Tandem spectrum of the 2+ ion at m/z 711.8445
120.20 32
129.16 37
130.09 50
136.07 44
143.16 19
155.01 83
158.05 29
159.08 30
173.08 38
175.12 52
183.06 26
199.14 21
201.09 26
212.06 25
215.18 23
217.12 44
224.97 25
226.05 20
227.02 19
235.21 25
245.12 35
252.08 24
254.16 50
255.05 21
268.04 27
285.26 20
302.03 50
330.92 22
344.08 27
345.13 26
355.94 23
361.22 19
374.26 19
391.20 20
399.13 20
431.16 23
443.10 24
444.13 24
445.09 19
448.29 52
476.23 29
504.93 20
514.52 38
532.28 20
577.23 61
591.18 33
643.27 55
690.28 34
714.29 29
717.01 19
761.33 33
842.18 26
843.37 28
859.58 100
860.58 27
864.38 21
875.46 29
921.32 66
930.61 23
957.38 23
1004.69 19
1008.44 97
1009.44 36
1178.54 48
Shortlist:
1. FPGLSGSADDTLSR: 99%
Modifications: none
Calculated mass: 1421.6787 Da
Matched intensity: 26%
Bond coverage: 8 of 13
Source protein: Prickle-like protein 1 (Prickle1, Q71QF9)
Residues: 360-373
Taxon: Rattus norvegicus
Observed mass: 1421.674 Da
Order not fixed by the main ion series: F1-P2, S7-D9, T11-S13
Interpreted peaks: y1 at 175.12, y4 at 476.23, y5 at 591.18, y8 at 864.38, y9 at 921.32, y10 at 1008.44, y10(2+) at 504.93, y12 at 1178.54, b2 at 245.12, b3 at 302.03, y1-17 at 158.05, a2 at 217.12, y10+i at 1009.44

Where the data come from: Organism: Rattus norvegicus. Sample conditions: material: cortical neuron lysate; time: 7 days in vitro; extract: GST-14-3-3 epsilon pull-down. Enzyme used for proteolysis: trypsin. Instrument for these spectra: Orbitrap Fusion. Fragment m/z values are accurate only to about 0.5.